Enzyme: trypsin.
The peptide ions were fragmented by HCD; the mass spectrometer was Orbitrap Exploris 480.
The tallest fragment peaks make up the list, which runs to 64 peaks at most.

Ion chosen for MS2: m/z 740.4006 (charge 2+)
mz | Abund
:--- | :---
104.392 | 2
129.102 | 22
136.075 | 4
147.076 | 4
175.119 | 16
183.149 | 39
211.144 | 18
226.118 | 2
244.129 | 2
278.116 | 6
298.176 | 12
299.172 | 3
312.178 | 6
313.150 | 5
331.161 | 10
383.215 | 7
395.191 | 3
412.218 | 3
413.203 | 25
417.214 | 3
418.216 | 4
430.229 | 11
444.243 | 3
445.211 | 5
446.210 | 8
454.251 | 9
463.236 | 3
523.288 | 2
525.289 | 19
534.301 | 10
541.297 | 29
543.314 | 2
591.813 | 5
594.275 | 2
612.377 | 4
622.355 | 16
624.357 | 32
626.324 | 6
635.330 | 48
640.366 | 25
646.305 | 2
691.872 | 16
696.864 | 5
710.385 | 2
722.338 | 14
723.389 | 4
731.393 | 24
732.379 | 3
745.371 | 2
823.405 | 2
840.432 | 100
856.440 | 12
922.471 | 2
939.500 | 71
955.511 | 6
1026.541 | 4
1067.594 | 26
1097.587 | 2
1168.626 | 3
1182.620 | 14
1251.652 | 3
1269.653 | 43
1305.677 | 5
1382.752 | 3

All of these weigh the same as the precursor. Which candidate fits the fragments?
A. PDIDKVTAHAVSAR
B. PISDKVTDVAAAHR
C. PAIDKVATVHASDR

B; PISDKVTDVAAAHR. Tally of matched b and y ions: 5 for A, 26 for B and 6 for C.

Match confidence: near certain, 99%
Identified fragments: 175.119 (y1+), 183.149 (a2+), 211.144 (b2+), 244.129 (internal DK), 298.176 (b3+), 312.178 (y2+), 313.150 (internal SDK-H2O), 331.161 (internal SDK), 383.215 (y3+), 395.191 (b4-H2O+), 413.203 (b4+), 430.229 (internal SDKV), 444.243 (internal ISDK), 454.251 (y4+), 523.288 (b5-H2O+), 525.289 (y5+), 534.301 (y10++), 541.297 (b5+), 591.813 (y11++), 622.355 (b6-H2O+), 624.357 (y6+), 626.324 (y12-H2O++), 635.330 (y12++), 640.366 (b6+), 691.872 (y13++), 731.393 (precursor-H2O++), 823.405 (y8-NH3+), 840.432 (y8+), 856.440 (b8+), 922.471 (y9-NH3+), 939.500 (y9+), 955.511 (b9+), 1026.541 (b10+), 1067.594 (y10+), 1097.587 (b11+), 1168.626 (b12+), 1182.620 (y11+), 1251.652 (y12-H2O+), 1269.653 (y12+), 1305.677 (b13+)